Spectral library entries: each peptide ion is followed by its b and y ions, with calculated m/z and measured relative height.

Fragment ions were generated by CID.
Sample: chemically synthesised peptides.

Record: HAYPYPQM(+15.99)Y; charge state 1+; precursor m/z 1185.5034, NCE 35
(372.167, 4) (b3)
(469.219, 2) (b4)
(554.228, 71) (y4)
(632.283, 33) (b5)
(717.291, 8) (y5)
(729.336, 2) (b6)
(814.344, 100) (y6)
(857.394, 10) (b7)
(977.407, 78) (y7)
(1004.429, 12) (b8)
(1048.444, 4) (y8)

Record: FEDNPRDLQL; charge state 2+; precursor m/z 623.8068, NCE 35
(260.160, 5) (y2)
(277.118, 15) (b2)
(373.245, 2) (y3)
(392.145, 9) (b3)
(485.751, 4) (y8++)
(494.230, 4) (b8++)
(506.188, 11) (b4)
(550.273, 28) (y9++)
(558.259, 100) (b9++)
(644.373, 2) (y5)
(741.425, 25) (y6)
(759.342, 4) (b6)
(855.468, 9) (y7)
(874.369, 6) (b7)
(970.495, 27) (y8)
(987.453, 21) (b8)
(1099.538, 1) (y9)
(1115.512, 3) (b9)

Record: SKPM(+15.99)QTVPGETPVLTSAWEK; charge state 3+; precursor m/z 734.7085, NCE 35
(216.134, 2) (b2)
(276.155, 2) (y2)
(310.656, 1) (y5++)
(313.187, 6) (b3)
(394.702, 2) (b7++)
(443.229, 1) (b8++)
(460.222, 1) (b4)
(462.235, 9) (y3)
(471.739, 3) (b9++)
(515.782, 84) (y9++)
(533.272, 9) (y4)
(536.261, 9) (b10++)
(566.306, 19) (y10++)
(586.784, 36) (b11++)
(588.281, 5) (b5)
(620.304, 22) (y5)
(630.827, 2) (y11++)
(635.311, 3) (b12++)
(659.338, 3) (y12++)
(684.845, 21) (b13++)
(689.329, 5) (b6)
(707.864, 85) (y13++)
(721.352, 37) (y6)
(741.387, 2) (b14++)
(757.398, 3) (y14++)
(788.397, 100) (b7)
(791.911, 6) (b15++)
(807.922, 1) (y15++)
(834.436, 41) (y7)
(835.427, 24) (b16++)
(870.945, 3) (b17++)
(871.952, 7) (y16++)
(885.450, 2) (b8)
(933.504, 17) (y8)
(942.471, 3) (b9)
(945.469, 29) (y17++)
(963.985, 5) (b18++)
(993.996, 13) (y18++)
(1028.506, 10) (b19++)
(1030.557, 86) (y9)
(1071.514, 16) (b10)
(1131.604, 7) (y10)
(1172.562, 53) (b11)
(1414.721, 6) (y13)

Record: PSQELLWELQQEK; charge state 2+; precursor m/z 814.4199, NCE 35
(276.155, 4) (y2)
(313.151, 6) (b3)
(387.703, 4) (y6++)
(404.214, 9) (y3)
(442.193, 16) (b4)
(480.743, 1) (y7++)
(532.273, 17) (y4)
(537.285, 8) (y8++)
(555.277, 27) (b5)
(593.827, 2) (y9++)
(645.357, 31) (y5)
(658.348, 6) (y10++)
(668.361, 45) (b6)
(722.378, 15) (y11++)
(765.894, 3) (y12++)
(774.399, 51) (y6)
(854.441, 22) (b7)
(960.479, 100) (y7)
(983.483, 18) (b8)
(1073.563, 43) (y8)
(1096.567, 20) (b9)
(1186.647, 18) (y9)
(1224.626, 15) (b10)
(1315.689, 8) (y10)
(1352.684, 5) (b11)
(1443.748, 2) (y11)
(1481.727, 12) (b12)
(1530.780, 1) (y12)

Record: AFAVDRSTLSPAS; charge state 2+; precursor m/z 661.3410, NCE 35
(219.113, 2) (b2)
(274.140, 37) (y3)
(290.150, 4) (b3)
(361.172, 44) (y4)
(389.218, 2) (b4)
(474.256, 3) (y5)
(481.259, 1) (b9++)
(504.245, 2) (b5)
(516.770, 2) (y10++)
(524.775, 5) (b10++)
(552.288, 6) (y11++)
(573.301, 6) (b11++)
(575.304, 3) (y6)
(608.820, 47) (b12++)
(625.822, 2) (y12++)
(747.378, 4) (b7)
(818.437, 3) (y8)
(848.426, 9) (b8)
(933.464, 8) (y9)
(961.510, 91) (b9)
(1032.532, 4) (y10)
(1048.542, 100) (b10)
(1103.569, 5) (y11)

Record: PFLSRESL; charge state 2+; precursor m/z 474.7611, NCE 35
(219.134, 10) (y2)
(245.128, 86) (b2)
(296.158, 2) (y5++)
(352.701, 17) (y6++)
(358.213, 7) (b3)
(365.698, 2) (b6++)
(409.214, 100) (b7++)
(445.245, 10) (b4)
(504.278, 5) (y4)
(591.310, 17) (y5)
(601.346, 5) (b5)
(704.394, 76) (y6)
(730.388, 5) (b6)
(817.420, 38) (b7)
(851.462, 10) (y7)

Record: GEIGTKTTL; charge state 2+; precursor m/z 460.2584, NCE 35
(132.102, 2) (y1)
(187.071, 28) (b2)
(233.150, 7) (y2)
(300.155, 28) (b3)
(334.197, 3) (y3)
(357.177, 9) (b4)
(367.226, 56) (y7++)
(394.711, 6) (b8++)
(563.340, 17) (y5)
(586.320, 4) (b6)
(620.361, 100) (y6)
(687.367, 9) (b7)
(733.445, 49) (y7)
(788.415, 26) (b8)

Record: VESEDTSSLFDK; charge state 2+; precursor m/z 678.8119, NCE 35
(229.118, 19) (b2)
(262.140, 4) (y2)
(316.150, 4) (b3)
(409.208, 12) (y3)
(445.193, 3) (b4)
(521.240, 2) (y9++)
(522.292, 5) (y4)
(560.220, 6) (b5)
(564.756, 8) (y10++)
(609.324, 10) (y5)
(629.278, 4) (y11++)
(661.268, 20) (b6)
(696.356, 14) (y6)
(748.300, 2) (b7)
(797.404, 15) (y7)
(835.332, 1) (b8)
(912.431, 26) (y8)
(948.416, 4) (b9)
(1041.474, 10) (y9)
(1095.484, 3) (b10)
(1128.505, 100) (y10)
(1210.511, 3) (b11)
(1257.548, 3) (y11)

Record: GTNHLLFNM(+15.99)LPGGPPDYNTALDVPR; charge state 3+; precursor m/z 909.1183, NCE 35
(272.172, 5) (y2)
(371.240, 14) (y3)
(486.267, 7) (y4)
(522.750, 8) (b9++)
(523.262, 5) (b5)
(579.292, 5) (b10++)
(599.351, 8) (y5)
(630.815, 1) (y11++)
(636.346, 7) (b6)
(656.329, 3) (b12++)
(670.388, 16) (y6)
(679.341, 67) (y12++)
(684.840, 13) (b13++)
(707.852, 5) (y13++)
(733.366, 7) (b14++)
(771.436, 8) (y7)
(783.415, 11) (b7)
(784.889, 100) (y15++)
(839.406, 7) (b16++)
(841.431, 18) (y16++)
(885.479, 12) (y8)
(897.458, 9) (b8)
(920.938, 1) (b17++)
(971.970, 12) (y18++)
(977.959, 7) (b18++)
(1028.483, 8) (b19++)
(1044.493, 12) (b9)
(1045.504, 17) (y19++)
(1048.542, 11) (y9)
(1064.002, 11) (b20++)
(1102.046, 3) (y20++)
(1120.544, 11) (b21++)
(1157.577, 82) (b10)
(1158.588, 47) (y21++)
(1163.569, 3) (y10)
(1178.057, 17) (b22++)
(1227.592, 28) (b23++)
(1260.622, 13) (y11)
(1311.651, 5) (b12)
(1357.675, 21) (y12)
(1368.673, 34) (b13)
(1414.696, 4) (y13)
(1471.718, 4) (y14)
(1568.770, 20) (y15)

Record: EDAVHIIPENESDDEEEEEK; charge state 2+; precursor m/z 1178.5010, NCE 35
(534.241, 10) (y4)
(552.241, 7) (b5)
(619.731, 3) (y10++)
(663.283, 2) (y5)
(665.325, 21) (b6)
(778.409, 29) (b7)
(792.326, 6) (y6)
(907.353, 8) (y7)
(971.413, 14) (y16++)
(1004.505, 2) (b9)
(1020.948, 2) (y17++)
(1022.380, 1) (y8)
(1056.466, 14) (y18++)
(1105.448, 2) (b19++)
(1109.412, 4) (y9)
(1113.980, 2) (y19++)
(1238.454, 1) (y10)
(1247.590, 2) (b11)
(1352.497, 5) (y11)
(1449.649, 4) (b13)
(1481.540, 2) (y12)
(1564.676, 4) (b14)
(1578.593, 100) (y13)
(1691.677, 28) (y14)
(1693.719, 3) (b15)
(1804.761, 8) (y15)
(1822.761, 2) (b16)
(1941.820, 2) (y16)
(1951.804, 1) (b17)

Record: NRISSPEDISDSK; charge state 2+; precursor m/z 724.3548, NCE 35
(234.145, 25) (y2)
(271.151, 5) (b2)
(332.661, 2) (y6++)
(349.172, 6) (y3)
(384.235, 4) (b3)
(392.701, 16) (b7++)
(397.182, 1) (y7++)
(436.204, 19) (y4)
(445.709, 2) (y8++)
(450.215, 4) (b8++)
(471.267, 15) (b4)
(489.225, 10) (y9++)
(506.757, 6) (b9++)
(532.741, 4) (y10++)
(549.288, 49) (y5)
(550.273, 15) (b10++)
(558.299, 16) (b5)
(589.283, 16) (y11++)
(607.786, 1) (b11++)
(651.302, 6) (b12++)
(655.352, 2) (b6)
(664.315, 15) (y6)
(667.333, 5) (y12++)
(784.395, 18) (b7)
(793.357, 2) (y7)
(890.410, 19) (y8)
(899.422, 100) (b8)
(977.442, 15) (y9)
(1012.506, 38) (b9)
(1064.474, 8) (y10)
(1099.538, 14) (b10)
(1177.558, 11) (y11)
(1214.565, 88) (b11)
(1301.597, 12) (b12)

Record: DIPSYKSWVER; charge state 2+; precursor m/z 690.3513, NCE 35
(576.266, 100) (b5)
(589.309, 2) (y4)
(632.838, 24) (y10++)
(676.341, 6) (y5)
(804.436, 4) (y6)
(967.500, 2) (y7)
(1054.532, 2) (y8)
(1151.584, 6) (y9)

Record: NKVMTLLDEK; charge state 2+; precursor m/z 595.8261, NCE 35
(243.145, 20) (b2)
(276.155, 20) (y2)
(342.214, 32) (b3)
(391.182, 6) (y3)
(473.254, 10) (b4)
(474.757, 2) (y8++)
(504.266, 7) (y4)
(538.805, 12) (y9++)
(574.302, 4) (b5)
(617.350, 6) (y5)
(687.386, 5) (b6)
(718.398, 20) (y6)
(800.470, 7) (b7)
(849.439, 100) (y7)
(915.497, 40) (b8)
(948.507, 93) (y8)
(1044.539, 4) (b9)

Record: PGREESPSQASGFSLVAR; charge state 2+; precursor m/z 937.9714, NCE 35
(311.183, 8) (b3)
(345.224, 3) (y3)
(440.225, 13) (b4)
(454.253, 2) (y9++)
(458.309, 5) (y4)
(518.283, 2) (y10++)
(520.244, 3) (b10++)
(545.341, 10) (y5)
(561.799, 3) (y11++)
(563.760, 4) (b11++)
(569.268, 53) (b5)
(592.271, 2) (b12++)
(610.325, 5) (y12++)
(656.300, 9) (b6)
(665.805, 2) (b13++)
(692.409, 8) (y6)
(709.321, 6) (b14++)
(718.362, 2) (y14++)
(749.430, 16) (y7)
(753.353, 2) (b7)
(765.863, 3) (b15++)
(782.884, 1) (y15++)
(815.397, 4) (b16++)
(836.462, 27) (y8)
(840.385, 6) (b8)
(850.916, 5) (b17++)
(860.934, 21) (y16++)
(889.445, 13) (y17++)
(907.500, 32) (y9)
(968.443, 13) (b9)
(1035.558, 7) (y10)
(1039.480, 11) (b10)
(1122.590, 10) (y11)
(1126.512, 5) (b11)
(1183.534, 6) (b12)
(1219.643, 75) (y12)
(1306.675, 100) (y13)
(1330.602, 7) (b13)
(1417.634, 7) (b14)
(1435.718, 16) (y14)
(1530.718, 6) (b15)
(1564.760, 14) (y15)
(1629.787, 3) (b16)
(1700.824, 20) (b17)